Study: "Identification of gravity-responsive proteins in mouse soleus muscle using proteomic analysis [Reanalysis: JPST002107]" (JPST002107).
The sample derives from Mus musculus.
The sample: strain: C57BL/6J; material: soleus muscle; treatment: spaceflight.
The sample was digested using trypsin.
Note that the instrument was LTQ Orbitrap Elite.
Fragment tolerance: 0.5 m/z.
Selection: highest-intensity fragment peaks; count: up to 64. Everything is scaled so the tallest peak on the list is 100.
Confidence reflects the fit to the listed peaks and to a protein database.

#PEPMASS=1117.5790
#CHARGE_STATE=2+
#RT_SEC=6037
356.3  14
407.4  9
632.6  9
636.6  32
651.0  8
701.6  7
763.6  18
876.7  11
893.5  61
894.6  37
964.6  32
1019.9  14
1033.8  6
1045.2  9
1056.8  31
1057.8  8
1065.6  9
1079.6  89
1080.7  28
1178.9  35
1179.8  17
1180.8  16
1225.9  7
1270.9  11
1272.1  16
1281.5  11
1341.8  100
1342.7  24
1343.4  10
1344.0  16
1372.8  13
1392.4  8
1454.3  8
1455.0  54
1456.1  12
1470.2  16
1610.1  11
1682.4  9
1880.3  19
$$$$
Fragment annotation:
b3 356.3
y5 636.6
b7-NH3 763.6
b8-NH3 876.7
y8 893.5
y8 iso1 894.6
y9 964.6
b9 1056.8
b9 iso1 1057.8
y10 1079.6
y10 iso1 1080.7
y11 1178.9
y11 iso1 1179.8
b11 1270.9
y12 1341.8
y12 iso1 1342.7
y13 1455.0
y13 iso1 1456.1
b14 1470.2
Candidate sequences:
#1 (+57.02)-IGQPTLLLYVDAGAETMTQR - 35%
Neutral mass: 2233.143 Da